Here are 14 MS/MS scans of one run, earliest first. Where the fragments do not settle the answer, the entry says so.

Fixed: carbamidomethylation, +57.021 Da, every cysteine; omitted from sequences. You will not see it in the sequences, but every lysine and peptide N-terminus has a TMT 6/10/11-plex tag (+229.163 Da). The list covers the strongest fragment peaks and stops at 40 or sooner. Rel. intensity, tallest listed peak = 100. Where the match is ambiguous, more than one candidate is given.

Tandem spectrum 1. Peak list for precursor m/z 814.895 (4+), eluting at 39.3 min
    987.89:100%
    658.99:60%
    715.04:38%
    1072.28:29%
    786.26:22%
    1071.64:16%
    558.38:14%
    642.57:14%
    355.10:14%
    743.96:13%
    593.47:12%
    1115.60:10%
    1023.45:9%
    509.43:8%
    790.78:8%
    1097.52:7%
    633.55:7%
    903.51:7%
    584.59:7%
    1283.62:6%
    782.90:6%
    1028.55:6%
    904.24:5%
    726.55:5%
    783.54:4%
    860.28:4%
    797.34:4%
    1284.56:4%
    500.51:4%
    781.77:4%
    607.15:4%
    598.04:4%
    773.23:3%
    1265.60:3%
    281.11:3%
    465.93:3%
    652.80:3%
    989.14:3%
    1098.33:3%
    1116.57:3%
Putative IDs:
* QLSTS(ph)SDSPAPASSSSQVTASTSQQPVRR (35%)
* QLSTSS(ph)DSPAPASSSSQVTASTSQQPVRR (25%)
* QLS(ph)TSSDSPAPASSSSQVTASTSQQPVRR (15%)
* QLST(ph)SSDSPAPASSSSQVTASTSQQPVRR (15%)
Precursor neutral mass: 3255.551 Da
Matched peaks for the first candidate:
y4-H2O 509.43
b3 558.38
b10-H3PO4²⁺ 593.47
b10²⁺ or b4-NH3 642.57
y19³⁺ 658.99
y21³⁺ 715.04
y22³⁺ 743.96
y14²⁺ 773.23
y6 783.54
parent-H3PO4⁴⁺ 790.78
y16²⁺ 860.28
y17²⁺ 903.51
y19²⁺ 987.89
y20²⁺ 1023.45
b7 1028.55
y21²⁺ 1071.64
b8-H2O 1097.52
b8-H2O isotope 1098.33
b10-H2O 1265.60
b10 1283.62
b10 isotope 1284.56

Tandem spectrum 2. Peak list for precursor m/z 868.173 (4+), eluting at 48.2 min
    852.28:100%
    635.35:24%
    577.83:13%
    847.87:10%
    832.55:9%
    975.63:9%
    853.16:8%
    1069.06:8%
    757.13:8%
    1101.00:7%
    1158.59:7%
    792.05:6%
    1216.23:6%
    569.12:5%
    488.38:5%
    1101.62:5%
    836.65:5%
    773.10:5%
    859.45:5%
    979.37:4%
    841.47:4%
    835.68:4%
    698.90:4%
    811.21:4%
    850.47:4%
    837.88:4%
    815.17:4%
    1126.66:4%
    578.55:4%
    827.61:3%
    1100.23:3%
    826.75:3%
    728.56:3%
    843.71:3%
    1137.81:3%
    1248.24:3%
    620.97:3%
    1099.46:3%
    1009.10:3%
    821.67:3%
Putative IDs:
* RPQYSNPPVQGEVM(ox)EGADN(deam)QGAGEQGRPVR (40%)
Precursor neutral mass: 3468.663 Da
Matched peaks:
b6²⁺ 488.38
y11²⁺ 577.83
y12²⁺ or b9²⁺ 635.35
b10²⁺ 698.90
b12²⁺ 792.05
y16²⁺ 821.67
y24³⁺ or b13-H2O²⁺ 832.55
b6 975.63
y19²⁺ 1009.10
b18²⁺ 1101.00
b19²⁺ 1158.59
y24²⁺ 1248.24

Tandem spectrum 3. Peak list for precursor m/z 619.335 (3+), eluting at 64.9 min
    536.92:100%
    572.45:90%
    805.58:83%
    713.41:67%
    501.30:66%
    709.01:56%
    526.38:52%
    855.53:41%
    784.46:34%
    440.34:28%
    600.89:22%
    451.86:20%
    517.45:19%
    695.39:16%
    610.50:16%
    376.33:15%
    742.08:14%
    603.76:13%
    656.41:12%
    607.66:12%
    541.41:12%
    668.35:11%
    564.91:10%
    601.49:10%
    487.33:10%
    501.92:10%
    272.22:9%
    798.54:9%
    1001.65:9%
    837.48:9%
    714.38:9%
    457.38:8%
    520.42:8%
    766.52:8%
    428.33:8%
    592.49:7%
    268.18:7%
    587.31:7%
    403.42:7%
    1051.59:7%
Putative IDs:
* NLYGQPVAAGDTPAPR (99%)
Elemental formula: C79[13C]4H131N22[15N]O25
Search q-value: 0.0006
Precursor neutral mass: 1854.983 Da
Matched peaks:
y2 272.22
b5²⁺ 403.42
y9²⁺ 428.33
y4 440.34
b6²⁺ 451.86
b2 457.38
b7²⁺ 501.30
y11-H2O²⁺ 517.45
y11²⁺ 526.38
b8²⁺ 536.92
y5 541.41
b9²⁺ 572.45
b10²⁺ 600.89
y6 656.41
y7-H2O 695.39
b12²⁺ 709.01
y7 713.41
y7 isotope 714.38
y8-H2O 766.52
y8 784.46
b5 805.58
y9-H2O 837.48
y9 855.53
b7 1001.65
y11 1051.59

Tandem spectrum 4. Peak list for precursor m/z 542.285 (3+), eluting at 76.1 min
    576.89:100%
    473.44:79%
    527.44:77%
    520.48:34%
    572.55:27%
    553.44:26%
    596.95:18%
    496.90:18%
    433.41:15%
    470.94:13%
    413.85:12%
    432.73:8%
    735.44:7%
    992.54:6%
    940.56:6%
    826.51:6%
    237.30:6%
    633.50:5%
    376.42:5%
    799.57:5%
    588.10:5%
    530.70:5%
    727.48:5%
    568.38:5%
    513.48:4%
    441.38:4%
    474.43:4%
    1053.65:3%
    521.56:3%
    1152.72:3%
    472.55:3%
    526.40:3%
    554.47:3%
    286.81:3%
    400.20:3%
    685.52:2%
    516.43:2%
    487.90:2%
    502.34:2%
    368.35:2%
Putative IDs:
* N(deam)GWM(ox)EQISGK (85%)
Elemental formula: C65[13C]8H115N15[15N]2O22S
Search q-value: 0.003
Precursor neutral mass: 1623.833 Da
Matched peaks:
y1 376.42
b5²⁺ 432.73
y2 433.41
b6-H2O²⁺ 487.90
b6²⁺ 496.90
y3-H2O 502.34
y3 520.48
y3 isotope 521.56
b7²⁺ 553.44
b8²⁺ 596.95
y4 633.50
b4 735.44
b6 992.54

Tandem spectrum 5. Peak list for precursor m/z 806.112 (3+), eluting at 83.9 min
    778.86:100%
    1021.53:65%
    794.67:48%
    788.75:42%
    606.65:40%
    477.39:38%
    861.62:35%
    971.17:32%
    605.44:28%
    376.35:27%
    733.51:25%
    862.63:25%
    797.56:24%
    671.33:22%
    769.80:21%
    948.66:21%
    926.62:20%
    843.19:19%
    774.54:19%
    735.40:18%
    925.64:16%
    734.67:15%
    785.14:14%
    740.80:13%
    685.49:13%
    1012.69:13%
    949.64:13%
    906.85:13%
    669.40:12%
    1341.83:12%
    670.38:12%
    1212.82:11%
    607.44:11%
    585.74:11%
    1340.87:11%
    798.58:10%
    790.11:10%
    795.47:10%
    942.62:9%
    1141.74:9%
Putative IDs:
* AAAQ(deam)LLQSQAQQSGAQQTK (55%)
* AAAQLLQSQ(deam)AQQSGAQQTK (25%)
* AAAQLLQ(deam)SQAQQSGAQQTK (10%)
Precursor neutral mass: 2415.314 Da
Matched peaks for the first candidate:
y1 376.35
y2 477.39
y3 605.44
b10²⁺ 606.65
b11²⁺ 671.33
b5 685.49
y4 733.51
y4 isotope 734.67
b13²⁺ 778.86
y6 861.62
y6 isotope 862.63
b16²⁺ 906.85
b7 926.62
y7 948.66
y7 isotope 949.64
b9 1141.74
b10 1212.82
b11 1340.87

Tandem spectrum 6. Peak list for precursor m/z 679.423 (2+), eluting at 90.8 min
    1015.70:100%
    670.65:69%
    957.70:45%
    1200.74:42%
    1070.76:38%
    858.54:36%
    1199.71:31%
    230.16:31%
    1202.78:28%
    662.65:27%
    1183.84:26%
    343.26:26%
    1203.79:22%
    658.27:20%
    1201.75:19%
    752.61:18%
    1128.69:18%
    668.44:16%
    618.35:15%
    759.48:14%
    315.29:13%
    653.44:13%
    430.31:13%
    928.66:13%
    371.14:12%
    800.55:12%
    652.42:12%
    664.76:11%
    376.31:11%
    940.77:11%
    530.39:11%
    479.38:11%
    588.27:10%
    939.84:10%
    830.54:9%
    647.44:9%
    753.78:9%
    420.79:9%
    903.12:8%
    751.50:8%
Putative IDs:
* ISQNSVVIIR (99%)
Elemental formula: C57[13C]4H109N16[15N]O17
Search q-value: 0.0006
Precursor neutral mass: 1356.831 Da
Matched peaks:
a1 315.29
b1 343.26
b2 430.31
a3 530.39
parent-H2O²⁺ 670.65
b5 759.48
y7 800.55
a6 830.54
b6 858.54
y8 928.66
b7 957.70
y9 1015.70
b8 1070.76
b9 1183.84

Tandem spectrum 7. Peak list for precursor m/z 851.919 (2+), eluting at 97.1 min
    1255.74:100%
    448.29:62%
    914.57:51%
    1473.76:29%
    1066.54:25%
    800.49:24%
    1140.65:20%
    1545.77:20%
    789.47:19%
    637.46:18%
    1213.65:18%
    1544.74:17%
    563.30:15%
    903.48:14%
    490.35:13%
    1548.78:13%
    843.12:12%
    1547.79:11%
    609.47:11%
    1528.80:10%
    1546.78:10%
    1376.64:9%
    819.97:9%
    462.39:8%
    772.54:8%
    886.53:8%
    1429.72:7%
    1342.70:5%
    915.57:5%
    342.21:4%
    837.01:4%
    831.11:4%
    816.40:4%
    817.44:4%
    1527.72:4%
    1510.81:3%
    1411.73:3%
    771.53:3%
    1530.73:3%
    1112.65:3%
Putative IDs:
* PYFYNPEDSSVR (99%)
Elemental formula: C75[13C]4H112N17[15N]O24
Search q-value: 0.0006
Precursor neutral mass: 1701.823 Da
Matched peaks:
y4 448.29
a2 462.39
b2 490.35
y5 563.30
a3 609.47
b3 637.46
y7-H2O 771.53
a4 772.54
y7 789.47
b4 800.49
parent-H2O²⁺ 843.12
y8 903.48
b5 914.57
b5 isotope 915.57
y9 1066.54
a7 1112.65
b7 1140.65
y10 1213.65
b8 1255.74
b9 1342.70
y11 1376.64
b10-H2O 1411.73
b10 1429.72
b11-H2O 1510.81
b11 1528.80

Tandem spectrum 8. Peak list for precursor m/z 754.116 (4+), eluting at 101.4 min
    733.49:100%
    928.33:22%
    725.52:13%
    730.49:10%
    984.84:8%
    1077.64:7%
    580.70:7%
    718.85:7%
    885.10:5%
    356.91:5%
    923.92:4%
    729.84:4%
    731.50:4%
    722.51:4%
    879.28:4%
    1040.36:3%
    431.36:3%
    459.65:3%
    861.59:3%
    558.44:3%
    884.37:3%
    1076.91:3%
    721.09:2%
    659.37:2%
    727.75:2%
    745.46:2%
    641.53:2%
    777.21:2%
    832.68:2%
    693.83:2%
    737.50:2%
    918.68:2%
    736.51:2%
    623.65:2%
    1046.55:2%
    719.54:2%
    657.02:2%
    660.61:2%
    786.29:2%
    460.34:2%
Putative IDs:
* ASAVTAMGQLSSQGLHAPTS(ph)PEHAEAR (85%)
* ASAVTAMGQLSSQGLHAPT(ph)SPEHAEAR (10%)
Elemental formula: C120[13C]4H203N37[15N]O45PS
Precursor neutral mass: 3012.435 Da
Matched peaks for the first candidate:
b4 558.44
b5-H2O 641.53
b5 659.37
b6 730.49
y14²⁺ 777.21
b7 861.59
y17-H3PO4²⁺ 879.28
b8 918.68
y17²⁺ 928.33
y18²⁺ 984.84
b9 1046.55

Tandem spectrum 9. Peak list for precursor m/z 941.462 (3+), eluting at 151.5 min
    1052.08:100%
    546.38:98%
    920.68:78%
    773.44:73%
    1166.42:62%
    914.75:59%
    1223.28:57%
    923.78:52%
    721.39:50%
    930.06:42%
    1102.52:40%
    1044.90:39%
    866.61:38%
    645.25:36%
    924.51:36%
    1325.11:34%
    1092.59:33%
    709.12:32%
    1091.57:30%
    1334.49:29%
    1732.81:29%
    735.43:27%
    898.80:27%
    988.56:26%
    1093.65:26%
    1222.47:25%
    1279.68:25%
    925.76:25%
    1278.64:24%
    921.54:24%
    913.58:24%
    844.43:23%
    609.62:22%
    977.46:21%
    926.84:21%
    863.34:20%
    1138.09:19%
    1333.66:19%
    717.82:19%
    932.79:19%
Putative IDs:
* YTEHSTVGLAQ(deam)QWDQLDQLGM(ox)R (30%)
* YTEHSTVGLAQQ(deam)WDQLDQLGM(ox)R (25%)
* YTEHSTVGLAQQWDQ(deam)LDQLGM(ox)R (20%)
Precursor neutral mass: 2821.364 Da
Matched peaks for the first candidate:
y9²⁺ 546.38
b9²⁺ 609.62
b10²⁺ 645.25
b11²⁺ 709.12
y6 735.43
b12²⁺ 773.44
b13²⁺ 866.61
b14²⁺ 923.78
b16²⁺ 1044.90
y9 1091.57
b17²⁺ 1102.52
b18²⁺ 1166.42
b19²⁺ 1222.47
b21²⁺ 1325.11

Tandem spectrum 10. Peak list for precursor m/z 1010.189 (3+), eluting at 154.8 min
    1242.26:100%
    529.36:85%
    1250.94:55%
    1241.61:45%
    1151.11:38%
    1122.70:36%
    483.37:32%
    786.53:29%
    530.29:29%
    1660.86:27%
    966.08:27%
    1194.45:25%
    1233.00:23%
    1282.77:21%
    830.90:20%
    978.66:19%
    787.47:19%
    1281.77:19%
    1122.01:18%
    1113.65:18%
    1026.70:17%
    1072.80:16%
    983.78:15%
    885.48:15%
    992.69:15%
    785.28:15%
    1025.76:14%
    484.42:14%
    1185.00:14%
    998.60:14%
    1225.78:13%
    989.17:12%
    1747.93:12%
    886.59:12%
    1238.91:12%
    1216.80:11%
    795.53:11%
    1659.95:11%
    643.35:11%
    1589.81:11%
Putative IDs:
* GPVPSTSGISSEM(ox)LASGPIEVGSLPAGER selected as M+1 (90%)
Elemental formula: C126[13C]4H216N33[15N]O46S
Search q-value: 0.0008
Precursor neutral mass: 3027.545 Da (M+1 peak)
Matched peaks:
b3 483.37
b3 isotope 484.42
y5 529.36
y5 isotope 530.29
y8 786.53
b15²⁺ 830.90
y9 885.48
b19-H2O²⁺ 998.60
b9 1025.76
y13 1281.77
b15 1659.95

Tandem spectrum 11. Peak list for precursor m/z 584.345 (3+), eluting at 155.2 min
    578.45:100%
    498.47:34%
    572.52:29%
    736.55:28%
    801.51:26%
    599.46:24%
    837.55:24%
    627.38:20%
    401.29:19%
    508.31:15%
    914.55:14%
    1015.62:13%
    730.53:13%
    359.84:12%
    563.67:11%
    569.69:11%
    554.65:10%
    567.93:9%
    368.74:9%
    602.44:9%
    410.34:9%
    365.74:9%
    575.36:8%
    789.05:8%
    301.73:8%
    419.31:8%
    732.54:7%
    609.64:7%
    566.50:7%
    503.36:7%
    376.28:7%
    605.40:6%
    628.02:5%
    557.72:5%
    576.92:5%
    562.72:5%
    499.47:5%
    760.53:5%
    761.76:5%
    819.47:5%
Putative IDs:
* CIVQALTHTPLLR (90%)
* CIVQALTHTPILR (10%)
Elemental formula: C75[13C]4H136N21[15N]O20S
Precursor neutral mass: 1750.013 Da
Matched peaks for the first candidate:
b3²⁺ 301.73
y6-H2O²⁺ 359.84
b4²⁺ 365.74
y6²⁺ 368.74
y3 401.29
y7-H2O²⁺ 410.34
y7²⁺ 419.31
y4 498.47
b2 503.36
b7²⁺ 508.31
y10-H2O²⁺ 566.50
b8-H2O²⁺ 567.93
y10²⁺ 575.36
b8²⁺ 576.92
parent-H2O³⁺ 578.45
y5 599.46
b3 602.44
b9²⁺ 627.38
b4 730.53
b11²⁺ 732.54
y6 736.55
b12²⁺ 789.05
b5 801.51
y7-H2O 819.47
y7 837.55
b6 914.55
b7 1015.62

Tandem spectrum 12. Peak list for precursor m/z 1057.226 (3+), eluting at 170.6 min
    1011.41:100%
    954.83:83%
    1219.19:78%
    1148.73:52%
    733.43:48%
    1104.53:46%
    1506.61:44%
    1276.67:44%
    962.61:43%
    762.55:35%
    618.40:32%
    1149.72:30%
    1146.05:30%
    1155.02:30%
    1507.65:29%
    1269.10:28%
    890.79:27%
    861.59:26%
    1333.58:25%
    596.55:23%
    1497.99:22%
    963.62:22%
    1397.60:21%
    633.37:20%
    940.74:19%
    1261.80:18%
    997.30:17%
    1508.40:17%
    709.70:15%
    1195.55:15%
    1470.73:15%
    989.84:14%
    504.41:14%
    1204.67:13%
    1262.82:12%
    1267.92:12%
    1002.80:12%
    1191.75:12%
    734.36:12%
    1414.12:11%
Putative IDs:
* LCDDTKPETFN(deam)QLWTVEEQK (75%)
* LCDDTKPETFNQ(deam)LWTVEEQK (15%)
Precursor neutral mass: 3168.656 Da
Matched peaks for the first candidate:
y2 504.41
b6²⁺ 596.55
b3 618.40
y3 633.37
b8²⁺ 709.70
b4 733.43
b4 isotope 734.36
y4 762.55
y5 861.59
b12²⁺ 954.83
y6 962.61
y6 isotope 963.62
b13-H2O²⁺ 1002.80
b13²⁺ 1011.41
b14²⁺ 1104.53
y7 1148.73
y7 isotope 1149.72
b15²⁺ 1155.02
b6 1191.75
b16²⁺ 1204.67
y16²⁺ 1219.19
y8 1261.80
y8 isotope 1262.82
y17-H2O²⁺ 1267.92
b17²⁺ 1269.10
y17²⁺ 1276.67
b19²⁺ 1397.60
y19²⁺ 1414.12

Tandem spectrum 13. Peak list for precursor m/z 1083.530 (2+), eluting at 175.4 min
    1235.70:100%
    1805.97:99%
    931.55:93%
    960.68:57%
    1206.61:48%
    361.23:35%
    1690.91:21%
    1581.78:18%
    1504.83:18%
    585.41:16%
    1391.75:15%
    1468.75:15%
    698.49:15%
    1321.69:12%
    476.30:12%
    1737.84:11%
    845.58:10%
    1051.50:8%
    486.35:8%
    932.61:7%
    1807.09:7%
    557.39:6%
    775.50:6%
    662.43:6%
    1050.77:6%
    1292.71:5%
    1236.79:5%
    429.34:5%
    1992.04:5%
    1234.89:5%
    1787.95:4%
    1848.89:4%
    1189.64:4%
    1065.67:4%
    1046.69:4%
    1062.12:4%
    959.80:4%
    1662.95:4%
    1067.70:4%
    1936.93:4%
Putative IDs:
* AQGVLFDCDGVLWN(deam)GER (99%)
Elemental formula: C92[13C]4H145N24[15N]O30S
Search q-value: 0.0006
Precursor neutral mass: 2165.045 Da
Matched peaks:
y3 361.23
b2 429.34
y4 476.30
b3 486.35
a4 557.39
b4 585.41
y5 662.43
b5 698.49
y6 775.50
b6 845.58
y8 931.55
b7 960.68
y9 1046.69
y10-NH3 1189.64
y10 1206.61
b9 1235.70
b9 isotope 1236.79
b10 1292.71
y11 1321.69
b11 1391.75
y12 1468.75
b12 1504.83
y13 1581.78
b13 1690.91
y15 1737.84
b14-H2O 1787.95
b14 1805.97
b14 isotope 1807.09
y16-NH3 1848.89
b16 1992.04

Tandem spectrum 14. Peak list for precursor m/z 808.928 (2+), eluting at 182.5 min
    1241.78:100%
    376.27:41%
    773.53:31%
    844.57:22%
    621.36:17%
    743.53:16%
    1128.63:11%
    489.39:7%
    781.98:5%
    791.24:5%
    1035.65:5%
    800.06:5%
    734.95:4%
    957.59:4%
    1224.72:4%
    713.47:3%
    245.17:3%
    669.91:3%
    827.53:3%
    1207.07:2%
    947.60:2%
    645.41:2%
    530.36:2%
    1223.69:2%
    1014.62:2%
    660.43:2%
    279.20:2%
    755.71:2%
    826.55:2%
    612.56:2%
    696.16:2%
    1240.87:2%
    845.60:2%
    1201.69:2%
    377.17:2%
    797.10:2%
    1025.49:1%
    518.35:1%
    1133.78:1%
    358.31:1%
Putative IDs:
* SVNDQPSGNLPFL (99%)
Elemental formula: C69[13C]4H114N17[15N]O23
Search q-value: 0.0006
Precursor neutral mass: 1615.841 Da
Matched peaks:
y3-H2O 358.31
y3 376.27
y3 isotope 377.17
y4 489.39
b3 530.36
b4 645.41
b5 773.53
parent-H2O²⁺ 800.06
y8-H2O 826.55
y8-NH3 827.53
y8 844.57
y8 isotope 845.60
b7 957.59
b8 1014.62
b9 1128.63
b10-H2O 1223.69
b10-NH3 1224.72
b10 1241.78

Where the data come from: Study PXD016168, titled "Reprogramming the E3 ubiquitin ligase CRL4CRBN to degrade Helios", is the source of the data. The sample comes from Homo sapiens. The sample: run type: fraction series; strain: Jurkat; material: cells; health: T-cell acute lymphoblastic leukemia cell line; time: 4 hours; tmt channels: vehicle (DMSO) x3, ALV1 1 µM, ALV2 1 µM; fraction: 20. Peptides were produced with trypsin as the protease. Mass spectrometer Orbitrap Fusion Lumos, fragmentation CID. Fragments were measured at unit resolution, so match them within 0.5 m/z.